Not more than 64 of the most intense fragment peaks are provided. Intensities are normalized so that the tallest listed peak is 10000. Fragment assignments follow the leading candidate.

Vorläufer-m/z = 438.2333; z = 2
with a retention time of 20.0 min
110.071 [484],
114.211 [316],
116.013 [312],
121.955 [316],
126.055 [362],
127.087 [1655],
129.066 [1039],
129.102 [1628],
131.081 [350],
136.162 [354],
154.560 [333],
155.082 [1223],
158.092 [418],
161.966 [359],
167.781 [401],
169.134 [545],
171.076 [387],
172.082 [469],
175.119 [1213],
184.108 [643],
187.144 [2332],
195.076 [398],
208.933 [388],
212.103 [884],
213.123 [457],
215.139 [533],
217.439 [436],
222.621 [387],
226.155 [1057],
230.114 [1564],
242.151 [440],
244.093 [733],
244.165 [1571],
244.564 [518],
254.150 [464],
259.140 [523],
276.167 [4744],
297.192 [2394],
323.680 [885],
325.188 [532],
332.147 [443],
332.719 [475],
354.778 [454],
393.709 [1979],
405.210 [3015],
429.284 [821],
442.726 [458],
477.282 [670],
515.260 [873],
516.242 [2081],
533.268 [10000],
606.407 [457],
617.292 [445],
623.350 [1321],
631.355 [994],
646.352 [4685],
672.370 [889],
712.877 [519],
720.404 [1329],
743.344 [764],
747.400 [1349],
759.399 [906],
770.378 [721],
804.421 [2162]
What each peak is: 175.119 is y(1); 276.167 is y(2); 405.210 is y(3); 533.268 is y(4); 646.352 is y(5); 323.680 is y(5)(2+); 747.400 is y(6); 804.421 is y(7); 129.066 is b(2); 230.114 is b(3); 158.092 is y(1)-17; 259.140 is y(2)-17; 515.260 is y(4)-18; 516.242 is y(4)-17; 393.709 is y(7)-18(2+); 212.103 is b(3)-18; 325.188 is b(4)-18; 187.144 is internal TL-28; 215.139 is internal TL; 242.151 is internal LQ
Top hit: AGTLQETR (high, 99%)
PTMs: none
Molecular formula: C35H62N12O14
Monoisotopic mass: 874.4508 Da
Intensity explained: 57%
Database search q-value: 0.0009
Taxon: Streptococcus pneumoniae
Observed mass: 874.452 Da

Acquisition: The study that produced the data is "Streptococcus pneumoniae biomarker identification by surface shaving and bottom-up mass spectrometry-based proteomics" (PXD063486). The sample was taken from Streptococcus pneumoniae. Conditions of this sample: strain: CCUG 17113; material: intact cells (surface-shaved peptides); medium: Columbia agar with 5% horse blood; time: 18 h (stationary phase); extract: trypsin surface shaving; method: Orbitrap Fusion Lumos, DDA. Protein cleavage by trypsin.